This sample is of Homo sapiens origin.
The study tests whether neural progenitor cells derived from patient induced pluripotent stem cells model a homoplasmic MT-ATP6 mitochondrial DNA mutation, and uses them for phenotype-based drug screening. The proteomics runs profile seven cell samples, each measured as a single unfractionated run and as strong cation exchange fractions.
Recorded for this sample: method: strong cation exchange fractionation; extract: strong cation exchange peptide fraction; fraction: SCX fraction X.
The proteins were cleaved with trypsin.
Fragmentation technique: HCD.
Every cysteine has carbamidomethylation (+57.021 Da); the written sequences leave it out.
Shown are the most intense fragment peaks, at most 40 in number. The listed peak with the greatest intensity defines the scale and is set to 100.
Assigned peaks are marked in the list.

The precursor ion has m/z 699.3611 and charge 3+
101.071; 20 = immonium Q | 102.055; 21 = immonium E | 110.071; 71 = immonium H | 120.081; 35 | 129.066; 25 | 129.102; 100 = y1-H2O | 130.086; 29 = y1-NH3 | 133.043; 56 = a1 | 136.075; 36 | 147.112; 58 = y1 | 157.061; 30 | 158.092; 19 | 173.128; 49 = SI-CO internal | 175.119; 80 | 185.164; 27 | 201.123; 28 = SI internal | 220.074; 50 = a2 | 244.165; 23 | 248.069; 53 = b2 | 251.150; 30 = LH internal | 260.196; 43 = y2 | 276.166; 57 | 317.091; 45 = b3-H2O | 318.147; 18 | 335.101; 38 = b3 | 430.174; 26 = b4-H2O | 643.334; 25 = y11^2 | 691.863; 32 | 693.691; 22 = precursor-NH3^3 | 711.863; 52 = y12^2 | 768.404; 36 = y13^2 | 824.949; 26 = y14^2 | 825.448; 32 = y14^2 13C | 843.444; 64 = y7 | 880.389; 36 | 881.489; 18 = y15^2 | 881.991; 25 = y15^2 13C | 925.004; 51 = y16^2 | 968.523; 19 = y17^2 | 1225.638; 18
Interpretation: CSSILLHGKEQPLDEELK
Match probability: 99%
PTMs: only the fixed ones
Molecular formula: C90H150N24O31S
Monoisotopic mass: 2095.0620 Da
Mass error: -0.2 ppm
Share of listed intensity explained: 71%
Bonds covered: 10 of 17
Protein's organism: Homo sapiens
Precursor neutral mass: 2095.061 Da